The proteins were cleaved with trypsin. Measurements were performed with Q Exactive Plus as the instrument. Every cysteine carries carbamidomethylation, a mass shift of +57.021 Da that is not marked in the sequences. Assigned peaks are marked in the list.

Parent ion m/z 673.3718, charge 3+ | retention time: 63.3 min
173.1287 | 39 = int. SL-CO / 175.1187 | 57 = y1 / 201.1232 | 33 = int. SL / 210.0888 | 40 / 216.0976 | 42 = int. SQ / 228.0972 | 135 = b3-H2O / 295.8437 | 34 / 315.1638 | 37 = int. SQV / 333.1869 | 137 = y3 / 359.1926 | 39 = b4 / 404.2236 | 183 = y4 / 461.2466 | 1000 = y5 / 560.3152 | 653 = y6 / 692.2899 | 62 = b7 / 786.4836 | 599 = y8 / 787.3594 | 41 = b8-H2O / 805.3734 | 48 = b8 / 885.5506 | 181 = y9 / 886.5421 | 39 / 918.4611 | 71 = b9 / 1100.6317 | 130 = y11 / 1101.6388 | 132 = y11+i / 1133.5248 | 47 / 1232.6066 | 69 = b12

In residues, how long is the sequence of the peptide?
Number of residues: 20.

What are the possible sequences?
  ASSLSMDIISQVILVGAGTR (confidence 0.99)

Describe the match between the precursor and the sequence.
Taking 673.3699 as the calculated m/z, the error equals +2.9 ppm.

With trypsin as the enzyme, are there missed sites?
Missed cleavages: none.

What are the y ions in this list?
y1, y3, y4, y5, y6, y8, y9 and y11.